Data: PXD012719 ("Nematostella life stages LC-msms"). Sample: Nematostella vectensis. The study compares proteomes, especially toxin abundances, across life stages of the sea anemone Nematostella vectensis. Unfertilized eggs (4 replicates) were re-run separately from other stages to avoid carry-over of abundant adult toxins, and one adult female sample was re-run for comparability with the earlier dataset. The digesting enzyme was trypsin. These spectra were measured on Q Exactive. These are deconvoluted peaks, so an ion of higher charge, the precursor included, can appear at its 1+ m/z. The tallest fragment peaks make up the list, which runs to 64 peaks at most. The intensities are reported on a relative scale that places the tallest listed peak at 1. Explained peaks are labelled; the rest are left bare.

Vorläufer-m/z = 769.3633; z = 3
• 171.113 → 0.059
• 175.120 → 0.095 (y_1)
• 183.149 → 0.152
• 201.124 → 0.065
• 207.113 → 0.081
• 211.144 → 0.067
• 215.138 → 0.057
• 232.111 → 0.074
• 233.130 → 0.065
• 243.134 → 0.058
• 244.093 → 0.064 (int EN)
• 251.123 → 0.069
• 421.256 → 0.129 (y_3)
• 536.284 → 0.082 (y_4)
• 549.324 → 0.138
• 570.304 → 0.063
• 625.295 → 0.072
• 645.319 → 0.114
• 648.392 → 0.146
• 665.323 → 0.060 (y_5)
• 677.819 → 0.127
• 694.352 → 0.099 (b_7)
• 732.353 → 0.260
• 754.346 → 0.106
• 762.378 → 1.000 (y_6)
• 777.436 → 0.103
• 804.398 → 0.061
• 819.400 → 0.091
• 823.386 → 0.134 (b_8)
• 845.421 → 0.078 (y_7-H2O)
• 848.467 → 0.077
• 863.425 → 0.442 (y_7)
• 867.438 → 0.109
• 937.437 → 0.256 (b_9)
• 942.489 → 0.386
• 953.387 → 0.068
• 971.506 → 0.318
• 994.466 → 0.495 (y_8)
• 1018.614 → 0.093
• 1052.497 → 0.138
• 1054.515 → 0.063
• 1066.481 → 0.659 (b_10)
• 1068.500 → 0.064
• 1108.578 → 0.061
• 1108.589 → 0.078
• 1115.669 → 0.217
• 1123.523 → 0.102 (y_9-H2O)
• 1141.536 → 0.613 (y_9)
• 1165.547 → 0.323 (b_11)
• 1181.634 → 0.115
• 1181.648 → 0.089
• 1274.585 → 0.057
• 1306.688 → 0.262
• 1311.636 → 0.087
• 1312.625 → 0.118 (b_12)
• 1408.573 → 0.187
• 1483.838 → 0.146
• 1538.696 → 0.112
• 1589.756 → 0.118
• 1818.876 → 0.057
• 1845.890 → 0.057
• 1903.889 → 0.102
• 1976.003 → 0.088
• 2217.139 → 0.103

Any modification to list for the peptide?
No, none.

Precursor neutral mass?
2305.068 Da = 3 × (m/z − 1.00728).

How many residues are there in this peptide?
It has 20 residues.

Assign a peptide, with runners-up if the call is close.
IVHSGAEENEVFMTPEDFVR 99%

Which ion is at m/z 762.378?
The peak at m/z 762.378 is assigned to y_6, which represents the last 6 residues (PEDFVR), charge 1+.

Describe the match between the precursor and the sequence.
That is an error of -0.2 ppm, since the calculated m/z is 769.3634.